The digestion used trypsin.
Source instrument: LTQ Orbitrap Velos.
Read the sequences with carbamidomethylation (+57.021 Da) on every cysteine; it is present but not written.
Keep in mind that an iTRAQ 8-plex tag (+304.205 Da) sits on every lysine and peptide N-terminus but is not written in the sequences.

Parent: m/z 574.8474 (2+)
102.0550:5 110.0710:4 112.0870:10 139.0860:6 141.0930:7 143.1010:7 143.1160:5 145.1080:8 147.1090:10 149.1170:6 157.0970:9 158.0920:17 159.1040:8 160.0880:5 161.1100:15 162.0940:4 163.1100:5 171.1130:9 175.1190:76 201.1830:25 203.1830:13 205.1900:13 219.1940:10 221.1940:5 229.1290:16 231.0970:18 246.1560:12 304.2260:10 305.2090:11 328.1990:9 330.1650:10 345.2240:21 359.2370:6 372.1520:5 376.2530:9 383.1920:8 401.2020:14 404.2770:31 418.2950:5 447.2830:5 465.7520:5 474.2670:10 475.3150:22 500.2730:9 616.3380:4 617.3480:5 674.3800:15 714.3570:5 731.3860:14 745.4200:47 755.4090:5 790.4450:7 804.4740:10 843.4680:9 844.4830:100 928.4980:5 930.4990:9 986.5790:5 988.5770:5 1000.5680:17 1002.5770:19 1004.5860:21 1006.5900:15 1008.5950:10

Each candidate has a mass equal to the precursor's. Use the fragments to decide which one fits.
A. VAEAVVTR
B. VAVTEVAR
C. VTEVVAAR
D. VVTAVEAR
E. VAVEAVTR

B; VAVTEVAR. Matched ions (b and y): 5 for A, 9 for B, 4 for C, 5 for D and 5 for E.

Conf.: 99%
Peak annotations:
ion	m/z
immonium E	102.0550
immonium R-17	112.0870
y1-17	158.0920
y1	175.1190
y2-17	229.1290
y2	246.1560
y3-17	328.1990
internal-VTE	330.1650
y3	345.2240
internal-AVTE	401.2020
b1	404.2770
y4	474.2670
b2	475.3150
y6	674.3800
y7	745.4200
b5	804.4740